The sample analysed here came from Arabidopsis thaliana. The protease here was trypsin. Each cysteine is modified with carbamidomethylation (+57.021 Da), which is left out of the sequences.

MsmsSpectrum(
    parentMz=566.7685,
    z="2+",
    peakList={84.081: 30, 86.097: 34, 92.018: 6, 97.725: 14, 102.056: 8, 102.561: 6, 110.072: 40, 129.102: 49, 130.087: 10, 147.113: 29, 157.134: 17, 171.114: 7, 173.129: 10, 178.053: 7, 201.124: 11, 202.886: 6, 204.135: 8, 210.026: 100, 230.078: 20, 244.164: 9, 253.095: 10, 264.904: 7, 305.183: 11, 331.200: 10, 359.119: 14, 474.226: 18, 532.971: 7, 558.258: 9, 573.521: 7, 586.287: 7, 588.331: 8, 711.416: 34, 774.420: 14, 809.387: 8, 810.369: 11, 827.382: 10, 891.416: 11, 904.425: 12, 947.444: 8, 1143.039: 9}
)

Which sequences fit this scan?
NDEWEKSPK
Est. probability: 99%

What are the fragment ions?
84.081 is imm K-NH3 | 102.056 is imm E | 129.102 is y1-H2O | 130.087 is y1-NH3 | 147.113 is y1 | 230.078 is b2 | 244.164 is y2 | 331.200 is y3 | 359.119 is b3 | 558.258 is parent-NH3++ | 588.331 is y5 | 774.420 is y6

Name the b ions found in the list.
b2 and b3.

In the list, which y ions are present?
y1, y2, y3, y5 and y6.

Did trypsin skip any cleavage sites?
Missed sites: 1, after K6.

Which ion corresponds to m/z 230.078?
The ion b2 gives the peak at m/z 230.078; it corresponds to the first 2 residues (ND), charge 1+.